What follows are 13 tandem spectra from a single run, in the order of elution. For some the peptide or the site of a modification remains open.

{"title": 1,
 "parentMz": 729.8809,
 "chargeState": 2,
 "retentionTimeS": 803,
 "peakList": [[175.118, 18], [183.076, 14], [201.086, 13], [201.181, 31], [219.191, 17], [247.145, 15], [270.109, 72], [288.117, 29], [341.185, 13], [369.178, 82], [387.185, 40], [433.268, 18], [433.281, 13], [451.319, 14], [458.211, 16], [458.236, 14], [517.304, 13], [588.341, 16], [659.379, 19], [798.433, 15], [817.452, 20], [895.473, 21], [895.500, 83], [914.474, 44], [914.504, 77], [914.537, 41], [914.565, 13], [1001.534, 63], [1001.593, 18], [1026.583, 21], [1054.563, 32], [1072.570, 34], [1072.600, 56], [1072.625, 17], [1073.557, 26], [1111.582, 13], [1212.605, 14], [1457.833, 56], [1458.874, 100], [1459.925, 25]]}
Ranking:
#1 FVTSEPPEVVQAR - 80%
Labelled peaks: 175.118 y1, 247.145 b2, 798.433 y7, 895.500 y8, 1111.582 y10, 1212.605 y11

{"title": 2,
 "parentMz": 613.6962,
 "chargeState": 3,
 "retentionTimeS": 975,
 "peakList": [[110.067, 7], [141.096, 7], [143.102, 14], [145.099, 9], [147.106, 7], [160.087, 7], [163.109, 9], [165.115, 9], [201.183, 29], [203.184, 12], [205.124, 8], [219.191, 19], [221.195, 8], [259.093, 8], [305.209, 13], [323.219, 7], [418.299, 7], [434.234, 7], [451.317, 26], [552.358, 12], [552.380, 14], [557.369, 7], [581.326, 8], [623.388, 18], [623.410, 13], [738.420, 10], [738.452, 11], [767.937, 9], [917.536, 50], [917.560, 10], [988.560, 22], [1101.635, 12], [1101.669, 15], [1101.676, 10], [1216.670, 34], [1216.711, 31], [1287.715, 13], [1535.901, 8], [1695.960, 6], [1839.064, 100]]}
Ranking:
#1 (itraq8)-LRVEDALN(deam)ATK(itraq8) - 99%
Bond coverage: 7 of 10
Labelled peaks: 305.209 intact tag, 418.299 b1, 451.317 y1, 552.358 y2, 557.369 b2-NH3, 623.410 y3, 738.420 y4, 917.536 b5, 988.560 b6, 1101.669 b7, 1216.670 b8, 1287.715 b9, 1839.064 precursor

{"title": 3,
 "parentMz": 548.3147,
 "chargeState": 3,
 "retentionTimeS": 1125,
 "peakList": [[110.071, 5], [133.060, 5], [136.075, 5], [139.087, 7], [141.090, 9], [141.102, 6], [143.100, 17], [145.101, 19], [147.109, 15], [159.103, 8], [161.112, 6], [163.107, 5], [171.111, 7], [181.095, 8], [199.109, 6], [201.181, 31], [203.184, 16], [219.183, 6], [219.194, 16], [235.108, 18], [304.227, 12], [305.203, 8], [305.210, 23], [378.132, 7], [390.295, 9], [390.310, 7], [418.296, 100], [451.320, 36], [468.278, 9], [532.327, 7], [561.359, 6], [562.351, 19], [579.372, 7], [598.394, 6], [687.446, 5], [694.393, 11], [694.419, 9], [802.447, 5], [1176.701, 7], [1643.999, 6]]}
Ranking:
#1 (itraq8)-LPTAN(deam)FDQK(itraq8) - 90%
Bond coverage: 6 of 8
Labelled peaks: 305.210 intact tag, 390.295 a1, 418.296 b1, 451.320 y1, 561.359 y2-H2O, 562.351 y2-NH3, 579.372 y2, 598.394 b3-H2O, 687.446 b4, 694.393 y3, 802.447 b5

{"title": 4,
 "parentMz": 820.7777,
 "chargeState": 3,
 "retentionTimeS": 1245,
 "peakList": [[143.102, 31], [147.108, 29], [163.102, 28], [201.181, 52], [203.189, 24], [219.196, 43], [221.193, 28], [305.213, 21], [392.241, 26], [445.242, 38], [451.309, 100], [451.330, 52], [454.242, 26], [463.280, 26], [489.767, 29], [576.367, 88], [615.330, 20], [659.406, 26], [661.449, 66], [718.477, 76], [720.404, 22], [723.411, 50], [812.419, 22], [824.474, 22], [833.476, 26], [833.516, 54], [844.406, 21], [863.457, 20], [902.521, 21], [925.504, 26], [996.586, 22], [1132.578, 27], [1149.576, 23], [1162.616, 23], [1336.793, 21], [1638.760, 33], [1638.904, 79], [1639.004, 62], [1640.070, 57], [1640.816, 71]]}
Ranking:
#1 (itraq8)-SAIM(ox)TTATTLDNSN(deam)GPIK(itraq8) - 85%
Bond coverage: 9 of 17
Labelled peaks: 305.213 intact tag, 392.241 b1, 451.309 y1, 463.280 b2, 576.367 b3, 659.406 b4-CH4SO, 661.449 y3, 718.477 y4, 723.411 b4, 833.516 y5, 902.521 y6-H2O, 925.504 b6, 1132.578 y8-NH3

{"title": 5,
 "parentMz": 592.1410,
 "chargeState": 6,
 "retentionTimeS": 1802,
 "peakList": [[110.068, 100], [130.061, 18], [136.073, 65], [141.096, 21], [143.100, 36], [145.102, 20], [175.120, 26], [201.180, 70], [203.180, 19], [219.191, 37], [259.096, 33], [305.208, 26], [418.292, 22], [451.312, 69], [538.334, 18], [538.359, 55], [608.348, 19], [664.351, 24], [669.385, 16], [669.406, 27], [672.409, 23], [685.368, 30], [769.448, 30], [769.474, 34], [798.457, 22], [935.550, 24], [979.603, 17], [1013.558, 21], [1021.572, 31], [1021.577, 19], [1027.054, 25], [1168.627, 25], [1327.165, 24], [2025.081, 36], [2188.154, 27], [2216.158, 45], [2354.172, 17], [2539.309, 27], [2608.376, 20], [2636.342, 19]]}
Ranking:
#1 (itraq8)-RLENFGFIQFRPGGEYHAN(deam)NPEMSK(itraq8) - 45%
#2 (itraq8)-RLENFGFIQFRPGGEYHANN(deam)PEMSK(itraq8) - 25%
#3 (itraq8)-RLENFGFIQFRPGGEYHANNPEMSK(itraq8) picked at isotope +1 - 15%
Labelled peaks, taking the likeliest candidate: 136.073 Imm-Y, 451.312 y1, 538.359 y2, 669.385 y3, 1021.572 b6, 1027.054 b15++, 1168.627 b7, 1327.165 b20++, 2188.154 a16, 2216.158 b16, 2539.309 b19, 2636.342 b20-NH3

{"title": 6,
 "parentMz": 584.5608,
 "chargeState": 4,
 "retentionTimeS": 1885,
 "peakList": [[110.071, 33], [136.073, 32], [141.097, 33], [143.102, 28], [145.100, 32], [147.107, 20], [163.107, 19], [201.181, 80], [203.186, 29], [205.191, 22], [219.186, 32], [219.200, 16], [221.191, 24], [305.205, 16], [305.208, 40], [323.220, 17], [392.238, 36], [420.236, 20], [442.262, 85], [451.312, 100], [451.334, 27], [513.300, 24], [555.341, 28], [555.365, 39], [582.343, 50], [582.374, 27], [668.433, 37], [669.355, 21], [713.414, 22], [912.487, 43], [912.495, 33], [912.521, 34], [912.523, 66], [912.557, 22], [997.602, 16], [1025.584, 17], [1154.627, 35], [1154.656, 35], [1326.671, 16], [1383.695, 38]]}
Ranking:
#1 (itraq8)-HILDEIEN(deam)GGPAAMMK(itraq8) - 65%
Labelled peaks: 110.071 Imm-H, 305.208 intact tag, 392.238 b4++, 442.262 b1, 451.312 y1, 513.300 b6++, 555.341 b2, 582.343 y2, 668.433 b3, 912.521 b5, 1025.584 b6, 1154.627 b7, 1326.671 b9, 1383.695 b10

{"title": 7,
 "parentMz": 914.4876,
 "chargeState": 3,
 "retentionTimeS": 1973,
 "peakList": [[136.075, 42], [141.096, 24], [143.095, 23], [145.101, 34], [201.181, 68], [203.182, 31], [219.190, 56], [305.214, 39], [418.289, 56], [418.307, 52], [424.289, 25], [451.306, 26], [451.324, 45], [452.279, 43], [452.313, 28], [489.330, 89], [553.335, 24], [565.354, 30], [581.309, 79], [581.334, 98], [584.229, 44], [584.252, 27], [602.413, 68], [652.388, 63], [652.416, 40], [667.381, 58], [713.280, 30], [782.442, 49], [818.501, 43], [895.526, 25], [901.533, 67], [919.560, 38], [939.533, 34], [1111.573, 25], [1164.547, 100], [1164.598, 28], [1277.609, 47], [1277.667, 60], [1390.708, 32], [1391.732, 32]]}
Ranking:
#1 (itraq8)-LAISETYQGTDSQFLDSEK(itraq8) picked at isotope +1 - 35%
Labelled peaks: 136.075 Imm-Y, 418.289 b1, 451.324 y1, 489.330 b2, 602.413 b3, 667.381 y3, 818.501 b5, 901.533 b6-H2O

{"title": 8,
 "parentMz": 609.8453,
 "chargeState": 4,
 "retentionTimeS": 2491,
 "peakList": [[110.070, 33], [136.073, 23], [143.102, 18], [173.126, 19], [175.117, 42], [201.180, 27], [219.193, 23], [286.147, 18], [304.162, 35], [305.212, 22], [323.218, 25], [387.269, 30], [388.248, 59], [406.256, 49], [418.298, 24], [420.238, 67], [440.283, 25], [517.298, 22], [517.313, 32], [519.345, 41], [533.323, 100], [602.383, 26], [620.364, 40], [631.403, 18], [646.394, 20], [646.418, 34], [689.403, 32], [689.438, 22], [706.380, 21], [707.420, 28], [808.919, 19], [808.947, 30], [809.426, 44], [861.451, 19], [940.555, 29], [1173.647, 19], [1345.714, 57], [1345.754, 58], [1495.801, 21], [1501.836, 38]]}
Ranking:
#1 (itraq8)-N(deam)LILQGDAHIDPNVLQLTR picked at isotope +1 - 30%
Labelled peaks: 110.070 Imm-H, 175.117 y1, 305.212 intact tag, 420.238 b1, 517.313 y4, 533.323 b2, 940.555 y8, 1495.801 b11

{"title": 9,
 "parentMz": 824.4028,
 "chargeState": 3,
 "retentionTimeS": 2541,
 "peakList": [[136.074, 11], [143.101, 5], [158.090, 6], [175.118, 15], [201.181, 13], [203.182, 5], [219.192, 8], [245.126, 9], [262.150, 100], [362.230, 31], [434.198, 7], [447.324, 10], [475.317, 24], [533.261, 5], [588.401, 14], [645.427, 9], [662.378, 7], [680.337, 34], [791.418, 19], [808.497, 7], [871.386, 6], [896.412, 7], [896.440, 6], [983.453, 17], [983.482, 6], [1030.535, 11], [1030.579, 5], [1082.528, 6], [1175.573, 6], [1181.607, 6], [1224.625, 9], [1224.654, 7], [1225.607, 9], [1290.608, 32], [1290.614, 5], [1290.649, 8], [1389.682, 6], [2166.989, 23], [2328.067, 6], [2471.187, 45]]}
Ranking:
#1 (itraq8)-GILGYTEDDVVSTDFVGDSR with a sodium ion in place of a proton (+21.982 Da); the site is not settled - 90%
Labelled peaks: 136.074 Imm-Y, 158.090 y1-NH3, 175.118 y1, 245.126 y2-NH3, 262.150 y2, 362.230 b1, 434.198 y4, 447.324 a2, 475.317 b2, 533.261 y5, 588.401 b3, 645.427 b4, 680.337 y6, 808.497 b5, 896.412 y8, 983.453 y9, 1082.528 y10, 1290.614 b9, 1389.682 b10, 2471.187 precursor

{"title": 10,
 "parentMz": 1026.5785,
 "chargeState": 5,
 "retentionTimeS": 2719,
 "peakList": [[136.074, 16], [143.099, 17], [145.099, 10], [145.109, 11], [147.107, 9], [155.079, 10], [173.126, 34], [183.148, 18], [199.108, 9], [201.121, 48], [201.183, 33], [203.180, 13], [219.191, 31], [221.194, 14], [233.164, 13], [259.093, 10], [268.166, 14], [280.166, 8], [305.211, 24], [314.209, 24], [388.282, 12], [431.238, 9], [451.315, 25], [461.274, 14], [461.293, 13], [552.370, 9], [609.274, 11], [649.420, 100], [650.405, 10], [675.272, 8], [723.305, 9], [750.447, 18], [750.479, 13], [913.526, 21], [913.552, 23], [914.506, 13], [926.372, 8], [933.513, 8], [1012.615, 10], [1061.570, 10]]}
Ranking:
#1 TVLFLQNDGTLK(itraq8)PVAIELSK(itraq8)PNPQGDNYGPISTVYTPTK(itraq8) - 60%
Labelled peaks: 136.074 Imm-Y, 173.126 a2, 199.108 int TP, 201.121 b2, 268.166 int PVA, 305.211 intact tag, 314.209 b3, 451.315 y1, 461.274 b4, 552.370 y2, 649.420 y3, 675.272 int PQGDNY, 750.479 y4, 913.526 y5, 1012.615 y6

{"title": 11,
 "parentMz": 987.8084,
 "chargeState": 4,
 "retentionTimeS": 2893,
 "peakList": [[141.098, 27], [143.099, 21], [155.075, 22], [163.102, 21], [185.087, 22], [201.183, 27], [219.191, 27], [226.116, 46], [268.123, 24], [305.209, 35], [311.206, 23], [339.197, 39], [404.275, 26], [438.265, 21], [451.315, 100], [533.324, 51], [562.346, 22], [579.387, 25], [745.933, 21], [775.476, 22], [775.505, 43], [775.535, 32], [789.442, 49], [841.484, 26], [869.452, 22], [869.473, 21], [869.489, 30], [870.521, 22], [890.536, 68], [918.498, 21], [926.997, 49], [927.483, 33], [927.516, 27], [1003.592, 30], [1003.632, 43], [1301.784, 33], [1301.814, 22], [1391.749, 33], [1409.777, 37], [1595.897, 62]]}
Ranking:
#1 (itraq8)-IDQAHPVGVTSVSWAPSTAPGALVGAGLLDPVQK(itraq8) picked at isotope +1 - 90%
Bond coverage: 11 of 33
Labelled peaks: 451.315 y1, 533.324 b2, 562.346 y2-NH3, 579.387 y2, 745.933 b12-H2O++, 775.505 y4, 789.442 b13-H2O++, 841.484 a5, 869.473 b5, 890.536 y5, 918.498 b15-NH3++, 926.997 b15++, 1003.592 y6, 1301.784 y10, 1391.749 b11-H2O, 1409.777 b11, 1595.897 b13

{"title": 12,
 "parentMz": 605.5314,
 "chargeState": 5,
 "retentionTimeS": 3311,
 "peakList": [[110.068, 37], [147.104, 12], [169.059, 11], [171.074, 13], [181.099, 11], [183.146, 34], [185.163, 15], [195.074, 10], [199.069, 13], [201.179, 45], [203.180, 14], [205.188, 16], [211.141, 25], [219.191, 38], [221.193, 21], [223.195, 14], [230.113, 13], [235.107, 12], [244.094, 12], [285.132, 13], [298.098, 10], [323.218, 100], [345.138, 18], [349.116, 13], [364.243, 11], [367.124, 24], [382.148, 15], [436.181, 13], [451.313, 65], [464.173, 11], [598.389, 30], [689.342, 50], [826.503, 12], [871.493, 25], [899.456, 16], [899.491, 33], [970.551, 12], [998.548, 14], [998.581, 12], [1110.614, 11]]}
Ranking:
#1 (itraq8)-Q(-nh3)GESPLVLTQDFPTLHFDIFK(itraq8) - 35%
Labelled peaks: 345.138 int TQD, 451.313 y1, 598.389 y2, 689.342 b4, 826.503 y4, 899.491 b6, 970.551 a7, 998.548 b7, 1110.614 y6

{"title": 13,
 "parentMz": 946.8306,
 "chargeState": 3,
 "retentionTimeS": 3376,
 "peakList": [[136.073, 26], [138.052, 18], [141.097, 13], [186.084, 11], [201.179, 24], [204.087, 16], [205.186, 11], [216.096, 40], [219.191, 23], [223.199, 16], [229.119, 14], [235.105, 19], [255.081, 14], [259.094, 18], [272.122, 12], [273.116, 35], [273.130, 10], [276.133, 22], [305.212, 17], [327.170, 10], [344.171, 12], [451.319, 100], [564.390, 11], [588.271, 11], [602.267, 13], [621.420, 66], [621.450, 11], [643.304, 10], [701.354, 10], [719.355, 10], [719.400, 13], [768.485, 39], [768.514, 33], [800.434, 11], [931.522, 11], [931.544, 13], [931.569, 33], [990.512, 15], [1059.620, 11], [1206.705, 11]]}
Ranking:
#1 SQGVSFLVGDVEASQGAFQYFGLK(itraq8) - 90%
Bond coverage: 10 of 23; Source protein: Protein disulfide-isomerase (Ahy_A07g033739, A0A445C9Y8); Position in protein: 301-324; Taxon: Arachis hypogaea
Labelled peaks: 136.073 Imm-Y, 216.096 b2, 229.119 int VE, 235.105 int SF, 272.122 int VGD, 273.116 b3, 276.133 int FQ, 305.212 intact tag, 451.319 y1, 564.390 y2, 588.271 b6-H2O, 621.420 y3, 701.354 b7-H2O, 719.355 b7, 768.485 y4, 800.434 b8-H2O, 931.544 y5, 1059.620 y6, 1206.705 y7

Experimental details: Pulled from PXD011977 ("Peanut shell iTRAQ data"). Organism: Arachis hypogaea. Sample conditions: run type: fraction series; material: shell; extract: high-pH reversed-phase peptide fraction; itraq channels: mixed treatment conditions. Enzymatic digestion was performed using trypsin. Instrument of acquisition: TripleTOF 5600.